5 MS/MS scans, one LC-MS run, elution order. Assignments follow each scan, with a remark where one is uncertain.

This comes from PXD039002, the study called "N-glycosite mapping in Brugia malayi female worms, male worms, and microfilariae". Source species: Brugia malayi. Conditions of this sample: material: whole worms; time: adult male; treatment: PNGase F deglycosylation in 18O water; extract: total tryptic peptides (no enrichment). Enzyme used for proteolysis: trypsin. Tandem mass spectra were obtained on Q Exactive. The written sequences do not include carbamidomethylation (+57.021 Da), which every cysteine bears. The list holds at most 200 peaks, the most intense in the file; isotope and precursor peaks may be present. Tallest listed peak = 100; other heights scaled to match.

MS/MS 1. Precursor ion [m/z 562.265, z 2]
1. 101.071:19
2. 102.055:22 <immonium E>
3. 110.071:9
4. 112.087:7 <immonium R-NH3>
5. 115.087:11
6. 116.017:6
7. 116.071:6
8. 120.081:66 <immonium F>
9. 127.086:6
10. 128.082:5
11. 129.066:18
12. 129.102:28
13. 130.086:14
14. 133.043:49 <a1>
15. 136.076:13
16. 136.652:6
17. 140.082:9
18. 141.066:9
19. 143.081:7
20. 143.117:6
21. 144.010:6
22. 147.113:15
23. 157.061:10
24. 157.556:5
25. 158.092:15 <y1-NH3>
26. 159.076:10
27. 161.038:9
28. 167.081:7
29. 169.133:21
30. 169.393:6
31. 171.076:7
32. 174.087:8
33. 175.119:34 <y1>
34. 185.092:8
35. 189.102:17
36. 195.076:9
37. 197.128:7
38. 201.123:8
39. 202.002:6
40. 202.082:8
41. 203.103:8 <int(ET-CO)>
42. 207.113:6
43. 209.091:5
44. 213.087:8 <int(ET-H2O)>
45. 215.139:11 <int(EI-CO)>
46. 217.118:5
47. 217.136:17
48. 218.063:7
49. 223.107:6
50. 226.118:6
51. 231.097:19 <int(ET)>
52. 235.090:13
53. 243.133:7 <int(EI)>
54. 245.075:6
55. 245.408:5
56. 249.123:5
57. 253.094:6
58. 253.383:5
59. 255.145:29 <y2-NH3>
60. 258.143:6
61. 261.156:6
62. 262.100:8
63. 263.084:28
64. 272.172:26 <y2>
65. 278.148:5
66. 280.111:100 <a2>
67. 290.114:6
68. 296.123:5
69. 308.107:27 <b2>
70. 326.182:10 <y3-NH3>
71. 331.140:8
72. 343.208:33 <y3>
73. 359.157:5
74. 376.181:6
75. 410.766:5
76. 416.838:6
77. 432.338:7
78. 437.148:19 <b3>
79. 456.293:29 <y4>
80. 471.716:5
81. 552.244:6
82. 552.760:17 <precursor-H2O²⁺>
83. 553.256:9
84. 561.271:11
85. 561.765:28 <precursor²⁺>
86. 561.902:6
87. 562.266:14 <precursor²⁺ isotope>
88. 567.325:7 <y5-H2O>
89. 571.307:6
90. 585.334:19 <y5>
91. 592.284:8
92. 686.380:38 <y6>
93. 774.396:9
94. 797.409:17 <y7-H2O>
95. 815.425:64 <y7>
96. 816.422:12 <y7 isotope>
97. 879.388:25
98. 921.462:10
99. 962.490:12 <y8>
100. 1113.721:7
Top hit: CFETEIAPR isolated at M+1 [0.99]

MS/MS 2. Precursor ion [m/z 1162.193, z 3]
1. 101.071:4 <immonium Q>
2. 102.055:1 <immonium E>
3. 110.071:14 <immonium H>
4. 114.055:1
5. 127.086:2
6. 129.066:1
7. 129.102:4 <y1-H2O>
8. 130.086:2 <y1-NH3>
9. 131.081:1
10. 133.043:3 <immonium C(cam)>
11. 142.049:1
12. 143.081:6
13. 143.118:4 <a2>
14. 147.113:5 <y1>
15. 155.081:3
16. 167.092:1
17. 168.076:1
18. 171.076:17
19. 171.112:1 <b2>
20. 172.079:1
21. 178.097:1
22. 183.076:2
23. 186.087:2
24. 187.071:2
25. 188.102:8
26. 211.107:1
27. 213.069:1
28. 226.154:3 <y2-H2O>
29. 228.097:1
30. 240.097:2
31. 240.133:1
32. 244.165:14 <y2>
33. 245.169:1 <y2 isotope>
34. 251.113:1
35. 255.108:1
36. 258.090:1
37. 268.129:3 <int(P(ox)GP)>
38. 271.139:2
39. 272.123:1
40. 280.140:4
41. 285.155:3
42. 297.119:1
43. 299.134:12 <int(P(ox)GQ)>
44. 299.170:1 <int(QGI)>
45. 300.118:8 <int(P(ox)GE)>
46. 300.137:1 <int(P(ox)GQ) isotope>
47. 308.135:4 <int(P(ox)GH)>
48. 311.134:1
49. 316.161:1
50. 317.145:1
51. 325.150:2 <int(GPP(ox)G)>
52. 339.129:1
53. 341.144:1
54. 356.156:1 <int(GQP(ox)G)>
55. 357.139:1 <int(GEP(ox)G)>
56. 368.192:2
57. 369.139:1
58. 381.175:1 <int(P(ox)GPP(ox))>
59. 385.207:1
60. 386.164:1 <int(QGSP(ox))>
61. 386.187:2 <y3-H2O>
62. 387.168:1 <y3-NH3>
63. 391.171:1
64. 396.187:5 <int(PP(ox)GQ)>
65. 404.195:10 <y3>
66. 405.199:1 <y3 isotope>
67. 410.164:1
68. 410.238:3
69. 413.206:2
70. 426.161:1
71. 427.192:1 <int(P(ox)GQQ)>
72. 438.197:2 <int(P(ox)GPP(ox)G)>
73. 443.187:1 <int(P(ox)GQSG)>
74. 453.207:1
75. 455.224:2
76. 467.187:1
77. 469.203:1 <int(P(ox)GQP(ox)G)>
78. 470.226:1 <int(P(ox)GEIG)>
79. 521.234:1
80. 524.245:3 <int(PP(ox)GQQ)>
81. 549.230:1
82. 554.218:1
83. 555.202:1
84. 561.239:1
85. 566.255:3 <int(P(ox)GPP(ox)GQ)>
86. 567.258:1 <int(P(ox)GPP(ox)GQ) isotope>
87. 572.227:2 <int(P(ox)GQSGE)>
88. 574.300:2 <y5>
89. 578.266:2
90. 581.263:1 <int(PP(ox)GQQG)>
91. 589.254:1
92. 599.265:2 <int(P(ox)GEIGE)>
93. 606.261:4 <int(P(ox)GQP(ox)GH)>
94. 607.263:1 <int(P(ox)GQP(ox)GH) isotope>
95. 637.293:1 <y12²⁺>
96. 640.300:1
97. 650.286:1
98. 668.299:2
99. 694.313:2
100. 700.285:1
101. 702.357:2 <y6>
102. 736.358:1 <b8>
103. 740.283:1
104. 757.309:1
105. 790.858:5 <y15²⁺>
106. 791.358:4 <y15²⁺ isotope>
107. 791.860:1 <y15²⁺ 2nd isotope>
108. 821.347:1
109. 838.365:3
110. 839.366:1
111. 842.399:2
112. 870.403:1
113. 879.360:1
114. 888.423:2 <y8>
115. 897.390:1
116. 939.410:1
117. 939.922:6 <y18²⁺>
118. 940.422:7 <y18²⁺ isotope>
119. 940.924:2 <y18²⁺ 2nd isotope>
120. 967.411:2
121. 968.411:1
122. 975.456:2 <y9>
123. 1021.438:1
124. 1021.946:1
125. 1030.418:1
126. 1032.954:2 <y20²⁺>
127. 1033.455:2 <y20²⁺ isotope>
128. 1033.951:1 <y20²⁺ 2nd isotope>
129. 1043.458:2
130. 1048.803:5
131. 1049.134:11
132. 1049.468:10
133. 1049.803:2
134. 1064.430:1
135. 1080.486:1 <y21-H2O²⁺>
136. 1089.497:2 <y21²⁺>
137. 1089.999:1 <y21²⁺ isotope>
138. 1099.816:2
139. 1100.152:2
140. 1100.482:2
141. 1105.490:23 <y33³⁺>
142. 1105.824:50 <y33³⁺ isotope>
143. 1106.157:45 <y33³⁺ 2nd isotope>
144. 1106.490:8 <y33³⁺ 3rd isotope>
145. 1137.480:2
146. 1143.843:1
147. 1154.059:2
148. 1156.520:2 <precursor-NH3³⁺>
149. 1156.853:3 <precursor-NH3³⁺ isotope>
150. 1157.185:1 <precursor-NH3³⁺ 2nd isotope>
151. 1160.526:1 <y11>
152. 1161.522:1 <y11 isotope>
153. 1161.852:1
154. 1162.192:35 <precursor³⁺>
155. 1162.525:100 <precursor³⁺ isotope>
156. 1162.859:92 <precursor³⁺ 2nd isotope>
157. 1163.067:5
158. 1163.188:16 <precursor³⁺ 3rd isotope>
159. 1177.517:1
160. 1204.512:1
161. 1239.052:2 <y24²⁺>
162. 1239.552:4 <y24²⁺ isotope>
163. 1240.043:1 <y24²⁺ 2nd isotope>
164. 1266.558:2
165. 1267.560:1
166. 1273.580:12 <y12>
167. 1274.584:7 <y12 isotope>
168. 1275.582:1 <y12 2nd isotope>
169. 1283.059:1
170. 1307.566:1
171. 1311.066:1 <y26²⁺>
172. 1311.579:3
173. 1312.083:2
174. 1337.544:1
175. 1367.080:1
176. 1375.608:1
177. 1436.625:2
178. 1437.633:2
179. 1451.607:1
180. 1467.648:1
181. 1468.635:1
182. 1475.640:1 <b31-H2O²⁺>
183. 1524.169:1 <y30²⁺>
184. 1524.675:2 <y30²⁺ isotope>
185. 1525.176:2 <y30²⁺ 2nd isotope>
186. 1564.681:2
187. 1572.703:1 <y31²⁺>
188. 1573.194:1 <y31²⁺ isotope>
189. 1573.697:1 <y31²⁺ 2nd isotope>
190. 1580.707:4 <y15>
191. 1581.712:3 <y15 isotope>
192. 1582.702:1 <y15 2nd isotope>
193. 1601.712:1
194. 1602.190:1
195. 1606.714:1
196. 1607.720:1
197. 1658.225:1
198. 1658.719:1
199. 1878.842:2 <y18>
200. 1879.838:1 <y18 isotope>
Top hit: GLP(ox)GPP(ox)GQQGSP(ox)GEIGEP(ox)GQP(ox)GHP(ox)GQSGEQGICPK [0.35]; else other [0.65]

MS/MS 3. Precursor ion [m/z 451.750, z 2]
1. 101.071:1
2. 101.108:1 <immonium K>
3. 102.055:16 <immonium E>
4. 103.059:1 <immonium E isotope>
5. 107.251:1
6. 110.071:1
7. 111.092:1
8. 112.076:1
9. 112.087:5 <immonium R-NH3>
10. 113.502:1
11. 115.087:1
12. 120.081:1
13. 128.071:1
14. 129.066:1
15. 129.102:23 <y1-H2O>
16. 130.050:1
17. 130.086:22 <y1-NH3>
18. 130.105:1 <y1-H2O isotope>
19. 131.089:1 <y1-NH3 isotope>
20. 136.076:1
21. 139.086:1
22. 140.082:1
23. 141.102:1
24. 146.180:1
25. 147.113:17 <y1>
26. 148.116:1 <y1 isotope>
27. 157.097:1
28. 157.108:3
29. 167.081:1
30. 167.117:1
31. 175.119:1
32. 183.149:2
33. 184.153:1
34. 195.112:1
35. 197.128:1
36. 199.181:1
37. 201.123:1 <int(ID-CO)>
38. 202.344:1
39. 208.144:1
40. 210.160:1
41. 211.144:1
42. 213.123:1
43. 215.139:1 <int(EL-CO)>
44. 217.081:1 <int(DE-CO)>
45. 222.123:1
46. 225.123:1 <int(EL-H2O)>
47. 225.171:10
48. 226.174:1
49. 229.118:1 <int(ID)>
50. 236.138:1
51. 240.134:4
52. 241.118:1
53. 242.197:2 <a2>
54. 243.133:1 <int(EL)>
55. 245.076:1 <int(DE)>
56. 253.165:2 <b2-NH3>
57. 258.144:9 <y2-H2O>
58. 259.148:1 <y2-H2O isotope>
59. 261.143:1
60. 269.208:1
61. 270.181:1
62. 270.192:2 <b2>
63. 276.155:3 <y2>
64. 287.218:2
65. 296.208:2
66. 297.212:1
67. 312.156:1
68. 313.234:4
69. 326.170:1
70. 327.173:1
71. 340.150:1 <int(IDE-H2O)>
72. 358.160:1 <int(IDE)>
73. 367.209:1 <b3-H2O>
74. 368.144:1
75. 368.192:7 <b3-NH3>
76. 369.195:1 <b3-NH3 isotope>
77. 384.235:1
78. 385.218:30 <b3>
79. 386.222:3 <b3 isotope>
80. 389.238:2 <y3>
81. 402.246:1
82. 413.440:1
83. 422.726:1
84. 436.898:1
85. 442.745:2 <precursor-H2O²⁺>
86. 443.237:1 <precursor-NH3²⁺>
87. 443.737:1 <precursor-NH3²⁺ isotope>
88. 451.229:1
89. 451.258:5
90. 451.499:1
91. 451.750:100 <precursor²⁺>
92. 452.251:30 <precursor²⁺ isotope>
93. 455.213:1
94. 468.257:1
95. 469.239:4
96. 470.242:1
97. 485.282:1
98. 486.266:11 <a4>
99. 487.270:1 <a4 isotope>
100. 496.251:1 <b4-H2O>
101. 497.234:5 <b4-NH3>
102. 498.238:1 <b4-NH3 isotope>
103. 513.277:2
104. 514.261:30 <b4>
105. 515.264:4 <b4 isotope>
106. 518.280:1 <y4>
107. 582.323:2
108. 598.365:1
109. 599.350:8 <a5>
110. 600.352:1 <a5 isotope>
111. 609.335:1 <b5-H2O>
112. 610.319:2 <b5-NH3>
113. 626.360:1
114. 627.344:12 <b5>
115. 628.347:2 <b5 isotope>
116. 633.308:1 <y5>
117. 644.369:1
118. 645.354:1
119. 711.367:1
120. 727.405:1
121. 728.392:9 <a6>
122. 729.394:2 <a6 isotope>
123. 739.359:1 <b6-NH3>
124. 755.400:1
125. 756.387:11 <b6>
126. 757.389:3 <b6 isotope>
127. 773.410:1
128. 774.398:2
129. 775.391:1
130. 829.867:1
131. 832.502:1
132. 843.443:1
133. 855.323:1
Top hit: RIDELEK [0.98]

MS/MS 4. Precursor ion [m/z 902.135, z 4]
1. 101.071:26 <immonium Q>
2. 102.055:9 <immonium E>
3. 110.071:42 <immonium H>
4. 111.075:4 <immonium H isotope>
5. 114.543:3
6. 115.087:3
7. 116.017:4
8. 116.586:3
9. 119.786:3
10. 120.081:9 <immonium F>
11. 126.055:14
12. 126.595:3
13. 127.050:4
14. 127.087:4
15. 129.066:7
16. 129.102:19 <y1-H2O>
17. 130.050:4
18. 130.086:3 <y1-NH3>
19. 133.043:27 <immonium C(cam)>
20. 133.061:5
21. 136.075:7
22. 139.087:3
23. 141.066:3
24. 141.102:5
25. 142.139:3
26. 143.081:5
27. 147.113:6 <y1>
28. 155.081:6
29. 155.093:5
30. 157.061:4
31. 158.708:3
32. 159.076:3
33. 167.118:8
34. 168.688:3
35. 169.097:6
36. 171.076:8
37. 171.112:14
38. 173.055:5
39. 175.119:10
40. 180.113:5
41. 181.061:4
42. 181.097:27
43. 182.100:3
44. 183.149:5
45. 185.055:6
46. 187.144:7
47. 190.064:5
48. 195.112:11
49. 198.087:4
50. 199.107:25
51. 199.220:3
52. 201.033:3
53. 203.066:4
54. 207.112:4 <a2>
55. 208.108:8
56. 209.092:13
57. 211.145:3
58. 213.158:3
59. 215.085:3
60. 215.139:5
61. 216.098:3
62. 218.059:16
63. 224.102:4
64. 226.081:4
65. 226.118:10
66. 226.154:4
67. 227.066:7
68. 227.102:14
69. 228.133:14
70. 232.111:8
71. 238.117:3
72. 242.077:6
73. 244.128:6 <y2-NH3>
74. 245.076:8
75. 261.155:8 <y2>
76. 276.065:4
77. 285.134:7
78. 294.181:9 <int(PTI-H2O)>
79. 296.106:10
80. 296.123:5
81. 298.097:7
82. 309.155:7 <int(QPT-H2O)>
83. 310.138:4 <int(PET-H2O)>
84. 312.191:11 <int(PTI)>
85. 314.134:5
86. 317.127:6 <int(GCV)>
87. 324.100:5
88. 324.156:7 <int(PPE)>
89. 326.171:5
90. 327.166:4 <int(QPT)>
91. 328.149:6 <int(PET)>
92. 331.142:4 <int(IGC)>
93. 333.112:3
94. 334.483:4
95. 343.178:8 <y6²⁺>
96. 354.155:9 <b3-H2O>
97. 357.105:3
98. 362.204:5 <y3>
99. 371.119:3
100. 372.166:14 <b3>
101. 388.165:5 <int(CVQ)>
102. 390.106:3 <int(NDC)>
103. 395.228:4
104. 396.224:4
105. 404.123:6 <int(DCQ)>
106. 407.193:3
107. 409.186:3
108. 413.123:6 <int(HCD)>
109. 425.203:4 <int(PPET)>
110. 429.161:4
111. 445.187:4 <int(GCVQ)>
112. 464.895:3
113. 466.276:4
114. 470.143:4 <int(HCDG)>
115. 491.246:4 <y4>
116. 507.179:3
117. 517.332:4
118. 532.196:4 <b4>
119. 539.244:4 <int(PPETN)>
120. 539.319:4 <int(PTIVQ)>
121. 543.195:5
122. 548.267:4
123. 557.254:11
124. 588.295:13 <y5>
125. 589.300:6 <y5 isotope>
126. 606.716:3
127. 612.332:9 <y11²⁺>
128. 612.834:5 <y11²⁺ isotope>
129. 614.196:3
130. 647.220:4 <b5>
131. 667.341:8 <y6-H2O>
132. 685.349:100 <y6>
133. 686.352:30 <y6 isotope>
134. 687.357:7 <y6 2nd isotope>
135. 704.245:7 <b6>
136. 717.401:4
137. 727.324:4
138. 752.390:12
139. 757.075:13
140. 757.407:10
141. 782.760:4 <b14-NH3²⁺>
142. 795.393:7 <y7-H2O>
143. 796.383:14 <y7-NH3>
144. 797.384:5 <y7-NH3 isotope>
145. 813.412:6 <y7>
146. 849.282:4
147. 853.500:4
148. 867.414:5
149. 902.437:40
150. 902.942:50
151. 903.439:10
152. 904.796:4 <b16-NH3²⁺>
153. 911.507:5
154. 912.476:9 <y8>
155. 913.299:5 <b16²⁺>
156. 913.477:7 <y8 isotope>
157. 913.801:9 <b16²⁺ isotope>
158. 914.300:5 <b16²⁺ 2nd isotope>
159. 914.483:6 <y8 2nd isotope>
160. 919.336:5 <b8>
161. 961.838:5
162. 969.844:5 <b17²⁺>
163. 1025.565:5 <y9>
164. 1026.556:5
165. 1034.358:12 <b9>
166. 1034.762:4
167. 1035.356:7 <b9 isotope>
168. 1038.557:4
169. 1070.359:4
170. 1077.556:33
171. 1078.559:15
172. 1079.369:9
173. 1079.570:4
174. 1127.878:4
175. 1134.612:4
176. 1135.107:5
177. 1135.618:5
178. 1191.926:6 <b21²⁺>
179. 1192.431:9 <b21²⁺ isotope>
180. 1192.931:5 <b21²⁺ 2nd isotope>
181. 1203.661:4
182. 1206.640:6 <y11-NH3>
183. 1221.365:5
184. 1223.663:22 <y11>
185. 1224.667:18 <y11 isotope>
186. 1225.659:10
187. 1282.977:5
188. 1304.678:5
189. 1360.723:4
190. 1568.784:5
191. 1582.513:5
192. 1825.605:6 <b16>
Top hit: SFHCDGTNDCQDGSDEIGCVQPTIVQPPETNK [0.99]

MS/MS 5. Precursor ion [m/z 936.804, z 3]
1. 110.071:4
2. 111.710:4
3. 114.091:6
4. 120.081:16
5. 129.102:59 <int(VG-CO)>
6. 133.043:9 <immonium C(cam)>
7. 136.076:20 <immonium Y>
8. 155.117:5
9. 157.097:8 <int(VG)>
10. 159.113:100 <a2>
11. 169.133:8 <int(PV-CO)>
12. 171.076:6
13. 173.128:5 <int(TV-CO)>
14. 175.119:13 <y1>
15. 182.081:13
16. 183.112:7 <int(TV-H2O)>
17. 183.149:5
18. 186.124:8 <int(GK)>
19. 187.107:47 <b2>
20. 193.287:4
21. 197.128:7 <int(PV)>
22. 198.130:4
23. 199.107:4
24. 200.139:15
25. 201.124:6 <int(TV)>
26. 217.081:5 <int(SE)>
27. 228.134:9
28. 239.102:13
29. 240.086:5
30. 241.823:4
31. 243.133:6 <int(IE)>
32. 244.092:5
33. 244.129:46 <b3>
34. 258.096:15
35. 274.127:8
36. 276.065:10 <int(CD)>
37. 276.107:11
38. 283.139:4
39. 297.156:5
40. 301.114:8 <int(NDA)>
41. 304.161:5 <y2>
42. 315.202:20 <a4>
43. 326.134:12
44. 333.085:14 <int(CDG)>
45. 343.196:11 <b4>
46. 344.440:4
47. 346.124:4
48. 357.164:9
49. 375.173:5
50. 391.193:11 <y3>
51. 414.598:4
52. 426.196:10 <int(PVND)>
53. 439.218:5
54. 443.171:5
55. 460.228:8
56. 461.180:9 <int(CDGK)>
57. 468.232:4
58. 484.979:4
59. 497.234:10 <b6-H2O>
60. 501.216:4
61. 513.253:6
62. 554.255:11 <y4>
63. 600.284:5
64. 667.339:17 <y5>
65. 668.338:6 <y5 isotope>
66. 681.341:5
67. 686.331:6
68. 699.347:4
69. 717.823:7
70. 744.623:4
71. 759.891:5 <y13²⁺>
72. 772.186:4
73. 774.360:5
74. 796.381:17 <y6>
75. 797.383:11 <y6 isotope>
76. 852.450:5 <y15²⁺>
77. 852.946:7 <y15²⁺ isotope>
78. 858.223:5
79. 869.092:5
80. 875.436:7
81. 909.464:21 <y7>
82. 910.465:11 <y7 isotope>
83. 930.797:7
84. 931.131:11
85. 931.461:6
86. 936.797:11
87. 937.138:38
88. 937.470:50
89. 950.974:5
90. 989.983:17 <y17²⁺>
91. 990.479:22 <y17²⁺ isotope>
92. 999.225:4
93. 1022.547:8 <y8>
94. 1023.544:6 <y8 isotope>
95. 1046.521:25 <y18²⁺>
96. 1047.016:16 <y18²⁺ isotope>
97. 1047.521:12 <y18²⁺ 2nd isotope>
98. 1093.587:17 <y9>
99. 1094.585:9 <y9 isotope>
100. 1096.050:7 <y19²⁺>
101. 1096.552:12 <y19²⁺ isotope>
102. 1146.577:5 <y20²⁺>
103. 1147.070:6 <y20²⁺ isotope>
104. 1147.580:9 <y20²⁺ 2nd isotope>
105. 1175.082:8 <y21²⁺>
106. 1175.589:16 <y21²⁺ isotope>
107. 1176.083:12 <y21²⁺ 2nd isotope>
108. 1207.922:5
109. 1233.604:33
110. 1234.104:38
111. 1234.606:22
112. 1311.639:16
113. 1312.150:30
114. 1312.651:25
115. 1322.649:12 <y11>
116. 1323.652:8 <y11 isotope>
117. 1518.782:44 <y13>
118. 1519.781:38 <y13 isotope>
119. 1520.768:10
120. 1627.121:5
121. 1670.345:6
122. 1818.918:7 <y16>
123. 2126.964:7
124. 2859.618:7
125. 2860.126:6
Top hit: SVGVN(deam)GTVICDGKPVNDALIELYSER isolated at M+2 [0.90]